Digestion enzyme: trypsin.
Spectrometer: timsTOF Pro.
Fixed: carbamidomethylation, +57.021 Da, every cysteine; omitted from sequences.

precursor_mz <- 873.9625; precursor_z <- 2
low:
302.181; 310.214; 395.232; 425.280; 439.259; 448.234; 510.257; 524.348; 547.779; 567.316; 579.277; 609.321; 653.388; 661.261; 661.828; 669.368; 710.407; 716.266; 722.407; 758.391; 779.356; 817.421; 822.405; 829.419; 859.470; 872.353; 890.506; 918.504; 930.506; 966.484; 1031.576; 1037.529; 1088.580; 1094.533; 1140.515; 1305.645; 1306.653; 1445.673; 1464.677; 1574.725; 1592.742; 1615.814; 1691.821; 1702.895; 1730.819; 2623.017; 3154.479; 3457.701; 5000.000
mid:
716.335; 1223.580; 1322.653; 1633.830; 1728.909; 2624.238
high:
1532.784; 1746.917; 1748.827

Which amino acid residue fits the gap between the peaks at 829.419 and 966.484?
It works out to 137.065, which fits histidine (H) (residue mass 137.059).

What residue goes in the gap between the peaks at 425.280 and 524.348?
Between the peaks lies a gap of 99.068, matching valine (V), for which the residue mass is 99.068.

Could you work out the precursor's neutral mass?
Neutral mass = 2 × (m/z − 1.00728) = 1745.910 Da.

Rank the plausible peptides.
ITPIVEGAHIHMLCR
How sure: 99%
Alternatives: n/a

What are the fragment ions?
310.214 is int. PIV | 425.280 is b4 | 439.259 is int. PIVE | 448.234 is y3 | 524.348 is b5 | 547.779 is y9(2+) | 567.316 is int. PIVEGA | 579.277 is y4 | 653.388 is b6 | 661.828 is y11(2+) | 710.407 is b7 | 716.335 is y5 | 758.391 is y13-NH3(2+) | 817.421 is y14(2+) | 829.419 is y6 | 890.506 is a9 | 918.504 is b9 | 966.484 is y7 | 1031.576 is b10 | 1037.529 is y8 | 1094.533 is y9 | 1223.580 is y10 | 1322.653 is y11 | 1532.784 is y13 | 1615.814 is y14-H2O | 1633.830 is y14 | 1746.917 is precursor

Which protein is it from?
Dynein beta chain, ciliary (EDS130_LOCUS5098, A0A813T3S5, Adineta ricciae), residues 2354 to 2368; the same sequence is also encoded elsewhere (other genes: 8).

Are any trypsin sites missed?
No site was missed.

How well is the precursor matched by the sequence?
That is an error of +2.0 ppm, since the calculated m/z is 873.9607.

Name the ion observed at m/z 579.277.
That peak, m/z 579.277, is y4: the last 4 residues (MLCR), charge 1+.